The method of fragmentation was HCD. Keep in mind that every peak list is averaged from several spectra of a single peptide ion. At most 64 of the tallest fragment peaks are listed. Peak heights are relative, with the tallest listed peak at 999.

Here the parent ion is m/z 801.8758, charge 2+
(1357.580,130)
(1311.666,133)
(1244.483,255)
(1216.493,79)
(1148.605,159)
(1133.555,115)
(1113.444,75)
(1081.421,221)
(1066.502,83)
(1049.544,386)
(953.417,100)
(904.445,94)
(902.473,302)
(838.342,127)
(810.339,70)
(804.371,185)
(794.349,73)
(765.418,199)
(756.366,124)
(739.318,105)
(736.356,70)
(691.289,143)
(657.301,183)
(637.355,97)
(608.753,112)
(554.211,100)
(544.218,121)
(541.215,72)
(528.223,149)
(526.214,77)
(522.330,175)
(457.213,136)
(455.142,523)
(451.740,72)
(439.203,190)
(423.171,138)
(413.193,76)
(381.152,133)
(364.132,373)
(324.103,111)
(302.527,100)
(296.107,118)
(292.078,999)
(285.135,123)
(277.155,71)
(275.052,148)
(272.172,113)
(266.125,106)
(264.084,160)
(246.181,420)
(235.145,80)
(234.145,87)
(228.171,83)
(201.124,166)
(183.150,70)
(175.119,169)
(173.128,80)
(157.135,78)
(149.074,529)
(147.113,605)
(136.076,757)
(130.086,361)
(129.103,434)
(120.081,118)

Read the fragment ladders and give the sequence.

At charge 2+, a precursor m/z of 801.8758 gives a neutral mass of 1601.737 Da.

y series, read from the C-terminus, beginning at water plus a proton (19.018):
y1 147.113: +128.095 = K
y2 246.181: +99.068 = V
y4 522.330: +276.149 = possibly L/I + Y
y5 637.355: +115.025 = D
y6 765.418: +128.063 = Q
y7 902.473: +137.055 = H
y8 1049.544: +147.071 = F
y9 1148.605: +99.061 = V
y10 1311.666: +163.061 = Y
Subtracting the last y ion from MH+: 291.08 = an unread stretch

b series (read from the N-terminus; start 1.007, a proton):
b? 292.078: +291.071 = an unread stretch
b? 455.142: +163.064 = Y
b? 554.211: +99.069 = V
b? 838.342: +284.131 = possibly F + H
b? 1081.421: +243.079 = possibly D + Q, or E + N
b? 1244.483: +163.062 = Y
b? 1357.580: +113.097 = L/I
Mass difference, last b ion to MH+ minus H2O: 227.15 = possibly A + R, or K + V

Reading, N- to C-terminus: [291.071]YVFHQDYLVK (unresolved stretches are given as masses). Leu and Ile weigh the same, so both are written L.

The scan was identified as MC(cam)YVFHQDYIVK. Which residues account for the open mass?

291.071 Da is MC(cam), whose residues add up to 291.071.
Its calculated mass is 1601.737 Da, and the precursor gives 1601.737.

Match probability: 99%
Labelled peaks: y(1) +K = 147.11 | y(2) +V = 246.18 | y(4) +YI = 522.33 | y(5) +D = 637.36 | y(6) +Q = 765.42 | y(7) +H = 902.47 | y(7)²⁺ = 451.74 | y(8) +F = 1049.54 | y(9) +V = 1148.61 | y(10) +Y = 1311.67 | y(11)²⁺ +C(cam) = 736.36 | b(2) +MC(cam) = 292.08 | b(3) +Y = 455.14 | b(4) +V = 554.21 | b(6) +FH = 838.34 | b(8) +QD = 1081.42 | b(8)²⁺ = 541.22 | b(9) +Y = 1244.48 | b(10) +I = 1357.58 | y(1)-H2O = 129.10 | y(1)-NH3 = 130.09 | y(2)-H2O = 228.17 | a(2) = 264.08 | a(4) = 526.21 | a(6) = 810.34 | a(9) = 1216.49 | int HQ = 266.13 | int YI = 277.16 | int FH = 285.14 | int C(cam)Y-CO = 296.11 | int C(cam)Y = 324.10 | int HQD = 381.15 | int FHQ = 413.19 | int C(cam)YV = 423.17 | int FHQD = 528.22 | int HQDY = 544.22 | imm F = 120.08 | imm Y = 136.08